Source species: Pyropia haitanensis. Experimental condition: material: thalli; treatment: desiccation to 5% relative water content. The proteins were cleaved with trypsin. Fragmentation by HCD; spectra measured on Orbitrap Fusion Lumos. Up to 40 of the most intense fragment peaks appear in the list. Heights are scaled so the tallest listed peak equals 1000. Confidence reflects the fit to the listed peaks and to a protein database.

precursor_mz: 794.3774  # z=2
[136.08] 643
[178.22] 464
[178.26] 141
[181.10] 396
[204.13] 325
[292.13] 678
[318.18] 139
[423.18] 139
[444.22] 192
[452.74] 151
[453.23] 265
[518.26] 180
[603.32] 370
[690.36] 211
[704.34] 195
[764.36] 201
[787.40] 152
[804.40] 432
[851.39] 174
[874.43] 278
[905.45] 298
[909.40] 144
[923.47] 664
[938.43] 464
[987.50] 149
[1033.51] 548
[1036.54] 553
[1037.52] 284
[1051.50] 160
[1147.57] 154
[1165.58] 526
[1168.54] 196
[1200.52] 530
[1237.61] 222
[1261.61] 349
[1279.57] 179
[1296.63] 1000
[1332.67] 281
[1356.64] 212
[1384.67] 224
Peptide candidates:
- YQMEIGNGLGDLAGK and a sodium ion in place of a proton (+21.982 Da), position not fixed by the fragments (prob. 40%)
Measured neutral mass: 1586.740 Da
What each peak is:
[136.08] 643 [Y immonium]
[178.22] 464 [?]
[178.26] 141 [?]
[181.10] 396 [?]
[204.13] 325 [y_2+]
[292.13] 678 [b_2+]
[318.18] 139 [?]
[423.18] 139 [?]
[444.22] 192 [?]
[452.74] 151 [?]
[453.23] 265 [y_10-H2O++]
[518.26] 180 [?]
[603.32] 370 [?]
[690.36] 211 [?]
[704.34] 195 [y_14-NH3++]
[764.36] 201 [?]
[787.40] 152 [?]
[804.40] 432 [?]
[851.39] 174 [?]
[874.43] 278 [?]
[905.45] 298 [y_10-H2O+]
[909.40] 144 [?]
[923.47] 664 [y_10+]
[938.43] 464 [?]
[987.50] 149 [?]
[1033.51] 548 [?]
[1036.54] 553 [y_11+]
[1037.52] 284 [?]
[1051.50] 160 [?]
[1147.57] 154 [y_12-H2O+]
[1165.58] 526 [y_12+]
[1168.54] 196 [?]
[1200.52] 530 [b_11+]
[1237.61] 222 [?]
[1261.61] 349 [?]
[1279.57] 179 [?]
[1296.63] 1000 [y_13+]
[1332.67] 281 [?]
[1356.64] 212 [?]
[1384.67] 224 [?]